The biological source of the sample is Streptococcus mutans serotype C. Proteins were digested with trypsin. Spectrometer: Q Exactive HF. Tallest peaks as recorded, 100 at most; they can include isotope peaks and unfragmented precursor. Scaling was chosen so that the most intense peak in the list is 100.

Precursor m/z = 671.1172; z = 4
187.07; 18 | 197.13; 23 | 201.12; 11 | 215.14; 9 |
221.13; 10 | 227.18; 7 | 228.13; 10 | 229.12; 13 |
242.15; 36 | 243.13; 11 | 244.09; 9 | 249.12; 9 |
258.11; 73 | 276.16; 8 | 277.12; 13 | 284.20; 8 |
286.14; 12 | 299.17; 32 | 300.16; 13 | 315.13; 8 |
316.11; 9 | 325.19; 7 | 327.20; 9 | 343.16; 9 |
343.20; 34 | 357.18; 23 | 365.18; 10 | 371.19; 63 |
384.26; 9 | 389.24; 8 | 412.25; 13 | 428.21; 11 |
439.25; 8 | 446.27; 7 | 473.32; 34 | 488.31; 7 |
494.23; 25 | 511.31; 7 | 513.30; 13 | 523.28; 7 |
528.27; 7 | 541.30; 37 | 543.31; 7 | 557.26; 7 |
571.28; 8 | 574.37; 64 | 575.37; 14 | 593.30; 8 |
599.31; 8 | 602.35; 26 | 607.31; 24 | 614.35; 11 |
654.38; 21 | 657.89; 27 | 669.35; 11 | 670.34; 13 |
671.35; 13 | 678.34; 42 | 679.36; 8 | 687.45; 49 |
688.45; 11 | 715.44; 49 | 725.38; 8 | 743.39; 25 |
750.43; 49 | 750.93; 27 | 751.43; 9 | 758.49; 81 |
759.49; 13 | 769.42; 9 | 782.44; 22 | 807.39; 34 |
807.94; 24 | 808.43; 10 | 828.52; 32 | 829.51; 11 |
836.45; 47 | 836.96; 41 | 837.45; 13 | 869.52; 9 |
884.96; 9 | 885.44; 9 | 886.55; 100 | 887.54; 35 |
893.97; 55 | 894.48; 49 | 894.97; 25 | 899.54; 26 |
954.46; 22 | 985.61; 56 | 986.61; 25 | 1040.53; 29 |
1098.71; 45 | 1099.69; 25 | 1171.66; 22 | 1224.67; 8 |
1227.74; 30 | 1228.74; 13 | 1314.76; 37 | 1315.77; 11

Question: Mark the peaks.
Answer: 187.07 is int GE | 197.13 is int IT-H2O | 201.12 is int ID-CO | 215.14 is int IT | 227.18 is int II | 228.13 is int VQ | 229.12 is int ID | 242.15 is int GIA | 243.13 is int EI | 258.11 is b3 | 284.20 is int IIG | 286.14 is int GID | 299.17 is int VQA | 300.16 is int GEI | 343.20 is a4 | 357.18 is int AGID | 371.19 is b4 | 412.25 is int LVQA | 473.32 is y4 | 513.30 is a6 | 523.28 is b6-H2O | 541.30 is b6 | 574.37 is y5 | 575.37 is y5 isotope | 654.38 is b7 | 657.89 is y12++ | 687.45 is y6 | 688.45 is y6 isotope | 750.43 is y14++ | 750.93 is y14++ isotope | 751.43 is y14++ 2nd isotope | 758.49 is y7 | 759.49 is y7 isotope | 782.44 is b9 | 807.94 is y15++ | 836.45 is y16++ | 836.96 is y16++ isotope | 869.52 is y8-NH3 | 884.96 is y17-H2O++ | 885.44 is y17-NH3++ | 886.55 is y8 | 887.54 is y8 isotope | 893.97 is y17++ | 985.61 is y9 | 986.61 is y9 isotope | 1098.71 is y10 | 1227.74 is y11 | 1228.74 is y11 isotope | 1314.76 is y12 | 1315.77 is y12 isotope

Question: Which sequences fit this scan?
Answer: AGEIIGIAGIDGN[Deamidated]GQSELVQAITGLRK - confident

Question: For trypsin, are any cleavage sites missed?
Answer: Yes, 1: after R26.

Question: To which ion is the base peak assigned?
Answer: m/z 886.55 is labelled y8, which refers to the last 8 residues (QAITGLRK), charge 1+.

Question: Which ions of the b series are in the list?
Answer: b3, b4, b6, b7 and b9.